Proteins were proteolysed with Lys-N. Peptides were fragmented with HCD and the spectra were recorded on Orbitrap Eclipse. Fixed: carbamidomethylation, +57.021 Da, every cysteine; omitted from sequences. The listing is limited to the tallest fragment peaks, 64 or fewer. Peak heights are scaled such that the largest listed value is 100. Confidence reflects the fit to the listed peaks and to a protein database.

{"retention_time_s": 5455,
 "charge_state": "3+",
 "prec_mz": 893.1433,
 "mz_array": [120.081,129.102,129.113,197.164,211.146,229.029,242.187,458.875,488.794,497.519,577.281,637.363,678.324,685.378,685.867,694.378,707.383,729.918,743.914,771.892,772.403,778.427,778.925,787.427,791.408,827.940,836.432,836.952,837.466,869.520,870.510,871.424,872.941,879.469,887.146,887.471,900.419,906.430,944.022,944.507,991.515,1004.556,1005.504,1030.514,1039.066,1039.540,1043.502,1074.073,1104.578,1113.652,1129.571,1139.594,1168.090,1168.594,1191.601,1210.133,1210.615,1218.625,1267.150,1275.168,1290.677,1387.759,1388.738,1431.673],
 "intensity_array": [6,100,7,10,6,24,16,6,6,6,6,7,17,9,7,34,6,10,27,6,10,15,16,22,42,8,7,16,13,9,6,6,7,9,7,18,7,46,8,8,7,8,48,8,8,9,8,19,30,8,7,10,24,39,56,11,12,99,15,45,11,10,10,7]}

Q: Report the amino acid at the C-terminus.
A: E, glutamate.

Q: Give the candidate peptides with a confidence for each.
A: KLTGMAFRVPTANVSVVDLTCRLE
P(correct): 99%

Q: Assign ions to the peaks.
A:
y4 577.281
y5 678.324
y6 791.408
y7 906.430
y8 1005.504
y9 1104.578
y10 1191.601
y11 1290.677
y19(2+) 1074.073
y20(2+) 1139.594
y21(2+) 1168.090
y22(2+) 1218.625
y23(2+) 1275.168
b2 242.187
b9 1004.556
b12(2+) 637.363
b13 1387.759
b13(2+) 694.378
b14(2+) 743.914
b15(2+) 787.427
b16(2+) 836.952
b18(2+) 944.022
y22-NH3(2+) 1210.133
b13-H2O(2+) 685.378
b13-NH3(2+) 685.867
b15-H2O(2+) 778.427
b15-NH3(2+) 778.925
precursor-H2O(3+) 887.146
precursor-NH3(3+) 887.471
immonium F 120.081
immonium R 129.113
y21(2+) iso1 1168.594

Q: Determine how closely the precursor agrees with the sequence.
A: The calculated m/z equals 893.1437; accordingly, the error equals -0.4 ppm.

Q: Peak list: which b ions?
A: b2, b9, b12, b13, b14, b15, b16 and b18.

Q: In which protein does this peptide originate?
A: Glyceraldehyde-3-phosphate dehydrogenase (GAPDH, P04406), residues 227 to 250.